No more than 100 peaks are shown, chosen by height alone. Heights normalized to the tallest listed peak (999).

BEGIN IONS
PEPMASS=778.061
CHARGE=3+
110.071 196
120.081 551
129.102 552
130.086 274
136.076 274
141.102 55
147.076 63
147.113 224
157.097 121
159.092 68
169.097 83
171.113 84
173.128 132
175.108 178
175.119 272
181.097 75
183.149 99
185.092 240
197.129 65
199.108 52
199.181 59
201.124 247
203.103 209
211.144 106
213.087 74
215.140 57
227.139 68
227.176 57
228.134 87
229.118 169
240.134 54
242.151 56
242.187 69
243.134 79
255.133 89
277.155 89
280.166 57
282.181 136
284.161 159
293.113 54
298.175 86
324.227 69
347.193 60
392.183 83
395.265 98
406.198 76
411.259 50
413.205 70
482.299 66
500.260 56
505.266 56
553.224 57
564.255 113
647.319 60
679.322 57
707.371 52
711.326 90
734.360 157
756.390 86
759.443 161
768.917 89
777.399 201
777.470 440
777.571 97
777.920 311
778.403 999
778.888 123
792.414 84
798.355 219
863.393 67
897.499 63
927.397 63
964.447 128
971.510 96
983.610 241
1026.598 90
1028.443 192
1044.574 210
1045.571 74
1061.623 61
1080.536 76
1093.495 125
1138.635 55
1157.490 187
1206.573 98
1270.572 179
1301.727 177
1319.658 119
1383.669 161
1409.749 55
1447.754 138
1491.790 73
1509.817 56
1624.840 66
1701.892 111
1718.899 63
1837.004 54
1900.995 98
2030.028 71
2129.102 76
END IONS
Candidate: TTVEYLIKLLETESFQM[+15.9949]NR isolated at M+1
Confidence: 90%
Elemental formula: C103H167N25O34S | Monoisotopic mass: 2330.1828 Da | Explained intensity: 36% | Bond coverage: 14 of 18 | Organism: Homo sapiens | Precursor neutral mass: 2331.161 Da (M+1 peak)
Labelled peaks: [(120.081, "imm(F)"), (136.076, "imm(Y)"), (175.108, "a2"), (175.119, "y1"), (185.092, "b2-H2O"), (203.103, "b2"), (284.161, "b3-H2O"), (392.183, "int VEY"), (406.198, "int EYL"), (413.205, "b4-H2O"), (500.260, "y4-CH4SO"), (505.266, "int VEYL"), (564.255, "y4"), (707.371, "b6"), (711.326, "y5"), (734.360, "y6-CH4SO"), (756.390, "y12^2"), (798.355, "y6"), (927.397, "y7"), (964.447, "y8-CH4SO"), (1028.443, "y8"), (1061.623, "b9"), (1093.495, "y9-CH4SO"), (1157.490, "y9"), (1206.573, "y10-CH4SO"), (1270.572, "y10"), (1319.658, "y11-CH4SO"), (1383.669, "y11"), (1447.754, "y12-CH4SO"), (1624.840, "y13"), (1900.995, "y15"), (2030.028, "y16"), (2129.102, "y17")]

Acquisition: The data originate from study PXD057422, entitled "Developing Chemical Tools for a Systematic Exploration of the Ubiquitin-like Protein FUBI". The sample comes from Homo sapiens. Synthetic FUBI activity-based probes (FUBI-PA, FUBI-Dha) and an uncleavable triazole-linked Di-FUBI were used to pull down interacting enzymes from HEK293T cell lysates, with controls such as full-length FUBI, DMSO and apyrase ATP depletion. Conditions of this sample: strain: HEK293T; material: cell lysate pulldown; extract: neutravidin affinity pulldown. The enzyme used for digestion was trypsin. Data acquired on Orbitrap Exploris 480. Note that fragments of known charge are reported as if singly charged.